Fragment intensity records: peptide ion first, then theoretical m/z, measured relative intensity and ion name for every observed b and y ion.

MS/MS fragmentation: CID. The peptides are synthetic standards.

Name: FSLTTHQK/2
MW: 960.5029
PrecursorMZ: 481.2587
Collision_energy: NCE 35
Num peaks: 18
147.113 20 y1
235.108 276 b2
257.143 81 y4 2+
275.171 189 y2
307.666 13 y5 2+
348.192 21 b3
364.208 494 y6 2+
407.725 496 y7 2+
408.206 496 b7 2+
412.230 199 y3
449.239 112 b4
513.278 410 y4
550.287 12 b5
614.326 999 y5
687.346 247 b6
727.410 882 y6
814.442 239 y7
815.405 219 b7

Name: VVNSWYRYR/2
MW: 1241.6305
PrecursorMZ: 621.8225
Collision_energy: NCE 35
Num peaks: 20
175.119 31 y1
199.144 145 b2
313.187 136 b3
329.177 83 y4 2+
338.182 321 y2
400.219 162 b4
422.217 197 y5 2+
465.733 132 y6 2+
494.283 251 y3
522.754 999 y7 2+
534.767 117 b8 2+
572.288 624 y8 2+
586.298 410 b5
657.347 266 y4
843.426 222 y5
905.463 384 b7
930.458 118 y6
1044.501 152 y7
1068.526 623 b8
1143.569 8 y8

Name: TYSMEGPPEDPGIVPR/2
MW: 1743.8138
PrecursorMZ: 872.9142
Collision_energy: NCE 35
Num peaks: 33
265.118 17 b2
272.172 130 y2
352.150 27 b3
371.240 309 y3
483.191 19 b4
484.324 22 y4
490.264 3 y9 2+
538.790 154 y10 2+
541.346 15 y5
567.301 29 y11 2+
612.233 124 b5
631.822 38 y12 2+
638.398 944 y6
669.255 120 b6
697.343 92 y13 2+
740.859 242 y14 2+
753.425 171 y7
766.308 19 b7
822.390 21 y15 2+
863.360 41 b8
882.468 13 y8
979.521 93 y9
992.403 91 b9
1076.573 999 y10
1107.430 656 b10
1133.595 921 y11
1261.504 10 b12
1262.638 175 y12
1374.588 470 b13
1393.678 13 y13
1473.657 478 b14
1480.710 31 y14
1570.709 9 b15

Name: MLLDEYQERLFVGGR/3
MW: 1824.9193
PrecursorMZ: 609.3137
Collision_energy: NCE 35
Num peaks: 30
175.119 1 y1
232.140 3 y2
245.132 104 b2
289.162 10 y3
358.216 34 b3
388.230 29 y4
402.746 15 y7 2+
467.267 11 y8 2+
473.243 17 b4
531.296 26 y9 2+
535.299 34 y5
589.779 32 b9 2+
602.285 7 b5
612.828 1 y10 2+
646.321 25 b10 2+
648.383 15 y6
677.349 94 y11 2+
719.855 20 b11 2+
734.863 304 y12 2+
765.349 6 b6
769.390 7 b12 2+
791.405 999 y13 2+
797.900 2 b13 2+
804.484 3 y7
847.947 154 y14 2+
893.407 5 b7
933.526 1 y8
1022.450 3 b8
1178.551 2 b9
1291.635 1 b10

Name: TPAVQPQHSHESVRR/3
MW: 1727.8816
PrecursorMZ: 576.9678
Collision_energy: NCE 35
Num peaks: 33
166.114 2 y2 2+
175.119 21 y1
199.108 107 b2
259.164 17 y4 2+
270.145 200 b3
323.685 14 y5 2+
331.220 4 y2
369.213 190 b4
392.215 17 y6 2+
430.225 6 b8 2+
430.288 6 y3
435.731 35 y7 2+
473.741 7 b9 2+
497.272 189 b5
504.260 40 y8 2+
517.320 23 y4
542.270 58 b10 2+
568.289 157 y9 2+
606.791 9 b11 2+
616.816 999 y10 2+
646.363 23 y5
680.845 941 y11 2+
699.842 9 b13 2+
722.383 30 b7
730.379 955 y12 2+
765.898 767 y13 2+
777.892 94 b14 2+
814.424 189 y14 2+
859.442 9 b8
870.454 2 y7
946.474 6 b9
1212.576 4 b11
1299.608 1 b12

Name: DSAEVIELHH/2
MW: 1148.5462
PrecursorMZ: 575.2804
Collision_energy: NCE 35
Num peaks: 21
203.066 17 b2
274.103 50 b3
293.136 42 y2
324.677 11 y5 2+
374.211 22 y6 2+
403.146 299 b4
406.220 143 y3
438.732 74 y7 2+
474.251 381 y8 2+
502.214 355 b5
517.767 179 y9 2+
535.262 514 y4
615.298 115 b6
648.346 999 y5
744.341 83 b7
747.415 605 y6
857.425 49 b8
876.457 217 y7
947.495 53 y8
994.484 155 b9
1034.526 1 y9